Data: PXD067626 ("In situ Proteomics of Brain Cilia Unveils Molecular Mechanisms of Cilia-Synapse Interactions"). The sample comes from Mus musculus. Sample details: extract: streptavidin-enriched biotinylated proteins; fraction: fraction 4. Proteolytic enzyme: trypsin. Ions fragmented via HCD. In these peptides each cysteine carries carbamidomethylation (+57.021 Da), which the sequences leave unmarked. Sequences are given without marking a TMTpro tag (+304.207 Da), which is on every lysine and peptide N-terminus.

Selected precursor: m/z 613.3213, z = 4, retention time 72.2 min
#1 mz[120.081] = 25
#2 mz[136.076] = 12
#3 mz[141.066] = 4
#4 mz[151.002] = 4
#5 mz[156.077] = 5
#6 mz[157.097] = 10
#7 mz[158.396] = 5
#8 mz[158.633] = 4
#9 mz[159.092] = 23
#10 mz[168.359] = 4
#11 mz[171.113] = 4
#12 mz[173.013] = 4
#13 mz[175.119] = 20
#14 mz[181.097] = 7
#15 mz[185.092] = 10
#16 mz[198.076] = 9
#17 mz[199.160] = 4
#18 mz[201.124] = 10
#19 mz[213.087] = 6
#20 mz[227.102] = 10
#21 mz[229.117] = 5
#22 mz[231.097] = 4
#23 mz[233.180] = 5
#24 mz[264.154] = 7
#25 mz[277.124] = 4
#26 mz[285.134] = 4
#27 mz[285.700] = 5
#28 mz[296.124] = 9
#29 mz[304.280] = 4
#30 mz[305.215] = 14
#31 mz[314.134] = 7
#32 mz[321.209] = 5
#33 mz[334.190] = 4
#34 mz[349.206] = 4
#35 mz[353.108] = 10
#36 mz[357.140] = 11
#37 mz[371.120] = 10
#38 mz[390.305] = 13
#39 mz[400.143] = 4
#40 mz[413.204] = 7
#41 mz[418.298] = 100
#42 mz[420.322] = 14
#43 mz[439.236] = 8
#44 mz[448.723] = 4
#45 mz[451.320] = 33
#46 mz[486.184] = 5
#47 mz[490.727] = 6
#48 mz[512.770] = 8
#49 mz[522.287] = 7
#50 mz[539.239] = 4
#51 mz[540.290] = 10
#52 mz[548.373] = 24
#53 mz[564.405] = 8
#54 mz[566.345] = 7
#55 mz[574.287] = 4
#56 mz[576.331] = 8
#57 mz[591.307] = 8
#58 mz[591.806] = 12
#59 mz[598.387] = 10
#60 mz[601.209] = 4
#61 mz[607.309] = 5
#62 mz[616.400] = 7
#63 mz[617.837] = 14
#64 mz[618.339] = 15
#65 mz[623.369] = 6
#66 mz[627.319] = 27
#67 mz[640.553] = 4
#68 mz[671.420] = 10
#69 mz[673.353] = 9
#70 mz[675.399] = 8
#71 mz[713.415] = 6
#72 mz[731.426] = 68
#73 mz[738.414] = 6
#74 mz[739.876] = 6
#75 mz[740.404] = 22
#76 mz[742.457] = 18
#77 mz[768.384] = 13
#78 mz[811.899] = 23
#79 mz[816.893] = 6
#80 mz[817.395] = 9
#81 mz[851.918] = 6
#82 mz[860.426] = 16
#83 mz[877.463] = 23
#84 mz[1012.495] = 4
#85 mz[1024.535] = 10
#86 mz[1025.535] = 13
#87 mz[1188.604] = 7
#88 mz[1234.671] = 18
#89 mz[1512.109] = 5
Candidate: LPTDPSGDEPIFHISHIDR (very strong)
Share of listed intensity explained: 60%
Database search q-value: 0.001
Peak labels: b1 = 418.30, b4 = 731.43, y5 = 627.32, immonium F = 120.08, y14 2+ = 811.90, y7 = 877.46, y6 = 740.40, y1 = 175.12, y10 = 1234.67, y15 2+ = 860.43, y10 2+ isotope = 618.34, whole tag = 305.22, y10 2+ = 617.84, a1 = 390.31, y13 2+ = 768.38, y8 isotope = 1025.54, int. DPSG = 357.14, int. EP = 227.10, int. PS-CO = 157.10, int. IS = 201.12, b3-H2O = 598.39, y8 = 1024.54, int. PS = 185.09, y4 = 540.29, int. PTD-H2O = 296.12, y11-H2O 2+ = 673.35, y7 2+ = 439.24, y8 2+ = 512.77, b3 = 616.40, int. PTD = 314.13, b4-H2O = 713.42, y12 2+ = 739.88, int. DP = 213.09, y15-NH3 2+ = 851.92, int. PSGDE = 486.18, int. ID = 229.12, int. FH = 285.13